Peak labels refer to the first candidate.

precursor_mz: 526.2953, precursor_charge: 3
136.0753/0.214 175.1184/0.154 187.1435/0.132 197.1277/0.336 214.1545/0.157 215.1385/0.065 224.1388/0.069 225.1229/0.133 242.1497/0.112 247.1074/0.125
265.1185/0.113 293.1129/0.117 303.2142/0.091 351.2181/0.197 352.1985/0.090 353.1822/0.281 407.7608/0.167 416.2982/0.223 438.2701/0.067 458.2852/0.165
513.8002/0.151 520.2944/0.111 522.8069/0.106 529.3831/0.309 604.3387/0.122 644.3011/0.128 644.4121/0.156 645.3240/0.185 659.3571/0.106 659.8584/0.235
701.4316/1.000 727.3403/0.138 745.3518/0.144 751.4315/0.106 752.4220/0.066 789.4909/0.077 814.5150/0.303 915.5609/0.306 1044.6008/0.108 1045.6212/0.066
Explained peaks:
mz,ion
175.1184,y1
303.2142,y2
416.2982,y3
529.3831,y4
644.4121,y5
701.4316,y6
351.2181,y6++
814.5150,y7
407.7608,y7++
915.5609,y8
458.2852,y8++
1044.6008,y9
522.8069,y9++
604.3387,y10++
242.1497,b2
513.8002,y9-H2O++
659.3571,y11-H2O++
659.8584,y11-NH3++
224.1388,b2-H2O
225.1229,b2-NH3
352.1985,b3-H2O
353.1822,b3-NH3
644.3011,b5-H2O
745.3518,b6-H2O
214.1545,a2
520.2944,precursor-H2O+++
187.1435,int TL-CO
197.1277,int TL-H2O
215.1385,int TL
265.1185,int YE-CO
293.1129,int YE
136.0753,imm(Y)
Assignment: QLQYETLGDILKR - 99%
Elemental formula: C70H117N19O22; Calculated monoisotopic mass: 1575.8621 Da; Precursor error: +1.3 ppm; Matched intensity: 88%; From protein: Proteasome component ECM29 (ECM29, P38737); Organism: Saccharomyces cerevisiae; Neutral mass: 1575.864 Da

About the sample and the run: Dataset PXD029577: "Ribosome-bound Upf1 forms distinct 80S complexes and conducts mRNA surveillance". The origin of the sample is Saccharomyces cerevisiae. Sample details: method: Orbitrap Fusion Lumos, C-terminal FLAG tag dataset. The sample was digested using trypsin.